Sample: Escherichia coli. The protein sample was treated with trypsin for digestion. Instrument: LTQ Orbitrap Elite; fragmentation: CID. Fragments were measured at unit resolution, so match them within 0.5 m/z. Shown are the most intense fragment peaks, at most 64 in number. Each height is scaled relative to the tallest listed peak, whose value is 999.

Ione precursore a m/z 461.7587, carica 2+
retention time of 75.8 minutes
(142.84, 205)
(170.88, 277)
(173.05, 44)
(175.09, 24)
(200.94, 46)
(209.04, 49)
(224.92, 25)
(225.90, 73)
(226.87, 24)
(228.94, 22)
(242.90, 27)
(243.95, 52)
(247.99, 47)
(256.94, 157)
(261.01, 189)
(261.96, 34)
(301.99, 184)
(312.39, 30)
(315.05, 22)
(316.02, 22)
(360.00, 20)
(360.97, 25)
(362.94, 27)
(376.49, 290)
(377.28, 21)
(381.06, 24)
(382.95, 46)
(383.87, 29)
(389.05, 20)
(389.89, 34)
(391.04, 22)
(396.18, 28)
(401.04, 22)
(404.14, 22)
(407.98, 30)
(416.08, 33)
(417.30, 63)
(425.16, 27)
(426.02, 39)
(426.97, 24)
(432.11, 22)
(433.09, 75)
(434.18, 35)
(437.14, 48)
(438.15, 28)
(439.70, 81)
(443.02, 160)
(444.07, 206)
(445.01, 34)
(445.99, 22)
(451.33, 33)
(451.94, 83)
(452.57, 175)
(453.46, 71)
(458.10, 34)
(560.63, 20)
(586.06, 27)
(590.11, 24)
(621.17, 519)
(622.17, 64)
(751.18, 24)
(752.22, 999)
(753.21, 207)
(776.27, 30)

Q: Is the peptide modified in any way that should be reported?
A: No, none to report.

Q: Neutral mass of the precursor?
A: Neutral mass = 2 × (m/z − 1.00728) = 921.503 Da.

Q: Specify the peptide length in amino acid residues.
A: Length: 8 residues.

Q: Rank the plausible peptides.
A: GIMYPLTK (confidence 99%)

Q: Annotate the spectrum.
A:
752.22: y6
621.17: y5
376.49: y6^2
170.88: b2
753.21: y6 13C
142.84: a2
301.99: b3
452.57: precursor-H2O^2
622.17: y5 13C
247.99: y2
458.10: y4
776.27: b7

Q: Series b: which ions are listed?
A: b2, b3 and b7.

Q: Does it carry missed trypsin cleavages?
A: None present.